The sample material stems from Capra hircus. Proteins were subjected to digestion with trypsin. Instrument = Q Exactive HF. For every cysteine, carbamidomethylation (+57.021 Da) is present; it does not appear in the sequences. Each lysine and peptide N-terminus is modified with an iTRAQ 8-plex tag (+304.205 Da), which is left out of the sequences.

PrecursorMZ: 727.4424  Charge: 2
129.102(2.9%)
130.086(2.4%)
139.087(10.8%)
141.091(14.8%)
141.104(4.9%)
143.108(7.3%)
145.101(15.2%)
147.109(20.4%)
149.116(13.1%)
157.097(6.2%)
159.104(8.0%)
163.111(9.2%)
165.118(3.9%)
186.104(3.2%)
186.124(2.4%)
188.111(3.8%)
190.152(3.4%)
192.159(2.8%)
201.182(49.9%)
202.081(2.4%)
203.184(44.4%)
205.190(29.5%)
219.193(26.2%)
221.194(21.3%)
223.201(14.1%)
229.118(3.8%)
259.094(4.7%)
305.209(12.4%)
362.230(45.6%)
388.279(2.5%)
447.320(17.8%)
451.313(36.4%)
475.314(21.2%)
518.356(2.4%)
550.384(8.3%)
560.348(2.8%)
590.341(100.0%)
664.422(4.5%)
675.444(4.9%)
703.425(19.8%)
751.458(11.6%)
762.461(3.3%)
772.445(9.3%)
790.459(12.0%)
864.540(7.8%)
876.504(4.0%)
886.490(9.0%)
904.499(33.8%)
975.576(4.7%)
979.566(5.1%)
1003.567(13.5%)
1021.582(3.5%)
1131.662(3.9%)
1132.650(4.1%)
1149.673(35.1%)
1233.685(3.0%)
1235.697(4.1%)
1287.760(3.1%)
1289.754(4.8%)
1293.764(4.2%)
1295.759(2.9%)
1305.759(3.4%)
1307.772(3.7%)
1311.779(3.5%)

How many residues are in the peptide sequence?
It has 8 residues.

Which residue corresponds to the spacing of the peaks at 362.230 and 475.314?
The gap is 113.084, which matches leucine or isoleucine (L/I), residue mass 113.084.

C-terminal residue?
K = lysine.

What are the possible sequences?
#1 GLDISNVK | almost certain

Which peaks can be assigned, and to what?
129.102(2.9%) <none>
130.086(2.4%) <none>
139.087(10.8%) <none>
141.091(14.8%) <none>
141.104(4.9%) <none>
143.108(7.3%) <none>
145.101(15.2%) <none>
147.109(20.4%) <none>
149.116(13.1%) <none>
157.097(6.2%) <none>
159.104(8.0%) <none>
163.111(9.2%) <none>
165.118(3.9%) <none>
186.104(3.2%) <none>
186.124(2.4%) <none>
188.111(3.8%) <none>
190.152(3.4%) <none>
192.159(2.8%) <none>
201.182(49.9%) <none>
202.081(2.4%) <int(SN)>
203.184(44.4%) <none>
205.190(29.5%) <none>
219.193(26.2%) <none>
221.194(21.3%) <none>
223.201(14.1%) <none>
229.118(3.8%) <int(LD)>
259.094(4.7%) <none>
305.209(12.4%) <intact tag>
362.230(45.6%) <b1>
388.279(2.5%) <none>
447.320(17.8%) <a2>
451.313(36.4%) <y1>
475.314(21.2%) <b2>
518.356(2.4%) <none>
550.384(8.3%) <y2>
560.348(2.8%) <none>
590.341(100.0%) <b3>
664.422(4.5%) <y3>
675.444(4.9%) <none>
703.425(19.8%) <b4>
751.458(11.6%) <y4>
762.461(3.3%) <a5>
772.445(9.3%) <b5-H2O>
790.459(12.0%) <b5>
864.540(7.8%) <y5>
876.504(4.0%) <a6>
886.490(9.0%) <b6-H2O>
904.499(33.8%) <b6>
975.576(4.7%) <a7>
979.566(5.1%) <y6>
1003.567(13.5%) <b7>
1021.582(3.5%) <none>
1131.662(3.9%) <none>
1132.650(4.1%) <none>
1149.673(35.1%) <none>
1233.685(3.0%) <none>
1235.697(4.1%) <none>
1287.760(3.1%) <none>
1289.754(4.8%) <none>
1293.764(4.2%) <none>
1295.759(2.9%) <none>
1305.759(3.4%) <none>
1307.772(3.7%) <none>
1311.779(3.5%) <none>

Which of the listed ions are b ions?
b1, b2, b3, b4, b5, b6 and b7.

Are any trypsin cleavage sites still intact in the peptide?
None were missed.